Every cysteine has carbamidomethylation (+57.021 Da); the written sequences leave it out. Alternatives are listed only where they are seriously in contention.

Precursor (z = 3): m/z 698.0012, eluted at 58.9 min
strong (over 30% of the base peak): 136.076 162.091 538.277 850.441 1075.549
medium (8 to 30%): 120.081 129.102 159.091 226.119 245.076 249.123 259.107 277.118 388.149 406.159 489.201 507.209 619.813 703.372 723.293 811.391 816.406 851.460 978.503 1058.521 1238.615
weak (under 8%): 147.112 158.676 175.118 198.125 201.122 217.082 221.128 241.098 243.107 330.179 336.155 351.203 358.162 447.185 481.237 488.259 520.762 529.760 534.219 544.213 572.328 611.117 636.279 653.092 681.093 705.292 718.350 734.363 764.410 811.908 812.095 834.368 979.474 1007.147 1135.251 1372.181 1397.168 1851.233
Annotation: 120.08 imm F; 136.08 imm Y; 162.09 a1; 175.12 y1; 198.13 internal-PQ-CO; 201.12 internal-SL; 217.08 internal-SE; 226.12 internal-PQ; 249.12 a2; 259.11 b2-H2O; 277.12 b2; 336.16 internal-TFS; 388.15 b3-H2O; 406.16 b3; 481.24 y7-NH3 2+; 489.20 b4-H2O; 507.21 b4; 529.76 y8-NH3 2+; 538.28 y8 2+; 572.33 y4; 619.81 y9 2+; 703.37 y5; 723.29 b6-H2O; 850.44 y6; 978.50 y7; 1058.52 y8-NH3; 1075.55 y8; 1238.62 y9
Assignment: [Acetyl]-FSETFSLYPQFMFHLR
Estimated confidence: high
Theoretical neutral mass: 2090.9924 Da; Precursor error: -5.1 ppm; Intensity explained: 71%; From protein: Protein transport protein Sec23A (SEC23A, Q15436); Taxon: Homo sapiens; Precursor neutral mass: 2090.982 Da; Order not shown by the fragments: F1-S2, F5-L7, F13-L15

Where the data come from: Sample origin: Homo sapiens. Cleaved with trypsin. Fragmentation was done with HCD.